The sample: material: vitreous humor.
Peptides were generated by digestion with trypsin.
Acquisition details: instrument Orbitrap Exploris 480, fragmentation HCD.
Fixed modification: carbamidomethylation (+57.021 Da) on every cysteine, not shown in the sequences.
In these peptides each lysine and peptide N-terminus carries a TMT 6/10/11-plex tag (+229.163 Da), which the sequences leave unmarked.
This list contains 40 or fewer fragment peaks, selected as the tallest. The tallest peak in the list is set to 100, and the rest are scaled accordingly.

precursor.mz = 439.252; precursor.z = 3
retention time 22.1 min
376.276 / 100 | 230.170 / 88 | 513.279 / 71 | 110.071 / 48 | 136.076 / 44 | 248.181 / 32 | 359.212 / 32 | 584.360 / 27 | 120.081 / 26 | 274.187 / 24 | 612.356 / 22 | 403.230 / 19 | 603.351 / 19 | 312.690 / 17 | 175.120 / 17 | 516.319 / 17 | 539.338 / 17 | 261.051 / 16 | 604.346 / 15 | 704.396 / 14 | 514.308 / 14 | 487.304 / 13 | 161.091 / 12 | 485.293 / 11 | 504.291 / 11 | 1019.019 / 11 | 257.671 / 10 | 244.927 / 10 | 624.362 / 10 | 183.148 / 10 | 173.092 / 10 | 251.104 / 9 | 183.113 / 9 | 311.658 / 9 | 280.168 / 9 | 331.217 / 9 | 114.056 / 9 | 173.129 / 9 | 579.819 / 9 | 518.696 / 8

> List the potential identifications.
EPGVTSIEVR (high)

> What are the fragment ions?
mz,ion
230.170,cleaved tag
513.279,b3
359.212,b1
584.360,a4
274.187,y2
612.356,b4
403.230,y3
603.351,y5
175.120,y1
516.319,y4
704.396,y6
485.293,a3
331.217,a1

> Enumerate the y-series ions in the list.
y1, y2, y3, y4, y5 and y6.

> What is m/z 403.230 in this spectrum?
The m/z 403.230 peak is y3, meaning the last 3 residues (EVR), charge 1+.

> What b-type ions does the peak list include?
b1, b3 and b4.